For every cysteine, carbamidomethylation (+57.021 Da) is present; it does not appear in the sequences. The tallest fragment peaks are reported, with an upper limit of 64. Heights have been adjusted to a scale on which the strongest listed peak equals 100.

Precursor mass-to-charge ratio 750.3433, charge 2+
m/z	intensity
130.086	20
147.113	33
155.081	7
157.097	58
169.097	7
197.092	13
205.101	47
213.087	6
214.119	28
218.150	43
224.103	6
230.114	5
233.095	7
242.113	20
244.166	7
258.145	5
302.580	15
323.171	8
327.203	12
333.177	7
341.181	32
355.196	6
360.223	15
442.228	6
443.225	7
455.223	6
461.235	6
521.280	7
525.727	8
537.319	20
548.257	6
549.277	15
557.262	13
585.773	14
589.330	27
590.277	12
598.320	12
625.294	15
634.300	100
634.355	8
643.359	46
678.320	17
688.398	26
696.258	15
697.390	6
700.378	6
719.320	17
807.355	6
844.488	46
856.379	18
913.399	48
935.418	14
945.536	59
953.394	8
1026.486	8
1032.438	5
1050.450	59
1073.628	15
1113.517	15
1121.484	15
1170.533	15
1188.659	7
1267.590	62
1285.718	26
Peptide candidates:
#1 TMPGSLGHEEQDAK | secure, 99%
Mods: none
Elemental formula: C61H98N18O24S
Monoisotopic mass: 1498.6722 Da
Precursor error: -0.1 ppm
Source protein: Alpha-galactosidase (KK1_016225, A0A151T3T4)
Protein positions: 92-105
Protein's organism: Cajanus cajan
Observed mass: 1498.672 Da
Annotated peaks: 130.09: y1-NH3; 147.11: y1; 155.08: int. PG; 205.10: a2; 218.15: y2; 224.10: int. PGS-H2O; 233.10: b2; 242.11: int. PGS; 258.15: int. GSL; 333.18: y3; 355.20: int. PGSL; 443.23: y4-H2O; 461.24: y4; 548.26: y10-H2O(2+); 549.28: int. PGSLGH; 557.26: y10(2+); 585.77: y11(2+); 590.28: y5; 625.29: y12-H2O(2+); 634.30: y12(2+); 719.32: y6; 856.38: y7; 913.40: y8; 1026.49: y9; 1113.52: y10; 1170.53: y11; 1267.59: y12

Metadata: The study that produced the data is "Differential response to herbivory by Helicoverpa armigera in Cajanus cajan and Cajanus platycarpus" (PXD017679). Source species: Cajanus cajan. Conditions of this sample: material: leaf. enzyme=trypsin. MS instrument: Q Exactive HF.